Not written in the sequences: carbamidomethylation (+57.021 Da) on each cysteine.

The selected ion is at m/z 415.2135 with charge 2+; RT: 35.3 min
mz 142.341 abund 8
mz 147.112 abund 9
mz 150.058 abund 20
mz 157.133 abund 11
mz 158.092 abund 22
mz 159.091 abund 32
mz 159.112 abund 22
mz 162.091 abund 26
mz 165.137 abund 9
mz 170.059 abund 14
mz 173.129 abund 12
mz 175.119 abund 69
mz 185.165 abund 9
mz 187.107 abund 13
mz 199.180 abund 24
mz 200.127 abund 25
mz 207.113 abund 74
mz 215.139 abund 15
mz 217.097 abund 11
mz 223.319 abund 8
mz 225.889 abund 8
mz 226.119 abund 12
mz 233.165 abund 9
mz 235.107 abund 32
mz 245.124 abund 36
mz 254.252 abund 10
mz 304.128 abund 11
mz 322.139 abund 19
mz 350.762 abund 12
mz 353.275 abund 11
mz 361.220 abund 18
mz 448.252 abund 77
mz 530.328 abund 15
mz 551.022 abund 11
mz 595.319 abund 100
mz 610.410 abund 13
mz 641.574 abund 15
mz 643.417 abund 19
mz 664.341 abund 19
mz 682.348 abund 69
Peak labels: y5 = 595.319; y4 = 448.252; a2 = 207.113; y6 = 682.348; y1 = 175.119; y2-NH3 = 245.124; b2 = 235.107; internal SV-CO = 159.112; y1-NH3 = 158.092; y6-H2O = 664.341; internal SFS = 322.139; y3 = 361.220; internal SV = 187.107; b2-H2O = 217.097; internal SFS-H2O = 304.128
Proposed peptide: FSFSVSR, probability 0.99
Modifications: none; Monoisotopic mass: 828.4130 Da; Matched intensity: 62%; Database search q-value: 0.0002; Observed mass: 828.412 Da

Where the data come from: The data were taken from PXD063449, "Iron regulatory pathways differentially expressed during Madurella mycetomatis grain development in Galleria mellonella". The sample was sourced from Madurella mycetomatis. Protein cleavage by trypsin. MS/MS on Q Exactive, fragmentation by HCD.